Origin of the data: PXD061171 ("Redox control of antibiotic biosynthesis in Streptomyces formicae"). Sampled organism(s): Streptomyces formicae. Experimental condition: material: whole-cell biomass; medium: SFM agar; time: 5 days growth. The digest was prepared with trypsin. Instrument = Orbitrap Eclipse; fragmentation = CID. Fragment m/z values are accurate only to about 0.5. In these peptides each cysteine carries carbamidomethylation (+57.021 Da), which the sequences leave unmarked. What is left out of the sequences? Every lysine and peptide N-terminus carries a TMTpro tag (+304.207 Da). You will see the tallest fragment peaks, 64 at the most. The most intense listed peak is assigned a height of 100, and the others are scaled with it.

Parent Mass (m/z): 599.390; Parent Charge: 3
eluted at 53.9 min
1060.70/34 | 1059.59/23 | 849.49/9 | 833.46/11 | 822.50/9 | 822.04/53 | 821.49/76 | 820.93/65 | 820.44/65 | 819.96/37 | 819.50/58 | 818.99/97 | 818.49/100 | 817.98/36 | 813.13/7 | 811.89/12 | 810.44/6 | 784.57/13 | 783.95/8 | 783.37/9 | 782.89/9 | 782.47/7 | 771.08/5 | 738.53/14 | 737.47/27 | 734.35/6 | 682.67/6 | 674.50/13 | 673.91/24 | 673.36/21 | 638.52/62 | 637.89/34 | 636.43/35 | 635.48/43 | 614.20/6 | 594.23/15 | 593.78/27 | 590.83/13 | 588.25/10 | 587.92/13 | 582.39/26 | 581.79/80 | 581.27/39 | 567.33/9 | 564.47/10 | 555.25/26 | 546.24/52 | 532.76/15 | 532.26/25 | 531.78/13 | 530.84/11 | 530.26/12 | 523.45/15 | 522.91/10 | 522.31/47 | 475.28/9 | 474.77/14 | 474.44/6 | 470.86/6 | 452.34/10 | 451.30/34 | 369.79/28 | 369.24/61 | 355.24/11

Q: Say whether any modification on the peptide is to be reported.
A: No, none.

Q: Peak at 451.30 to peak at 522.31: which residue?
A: Spacing 71.01 -> alanine (A), residue mass 71.04.

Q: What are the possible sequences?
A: KPNNVLAK, very strong

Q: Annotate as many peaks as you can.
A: [(581.79, "b_5 2+"), (369.24, "b_1 2+"), (522.31, "y_2"), (635.48, "y_3"), (637.89, "b_6 2+"), (451.30, "y_1"), (737.47, "b_1"), (532.26, "b_4 2+"), (673.91, "b_7 2+"), (1059.59, "y_7"), (474.77, "b_3 2+"), (738.53, "b_1 iso1"), (530.26, "y_7 2+"), (522.91, "b_4-H2O 2+"), (452.34, "y_1 iso1"), (734.35, "y_4")]

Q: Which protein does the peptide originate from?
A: Chitosanase (KY5_6563c, A0A291QIP2), residues 115 to 122.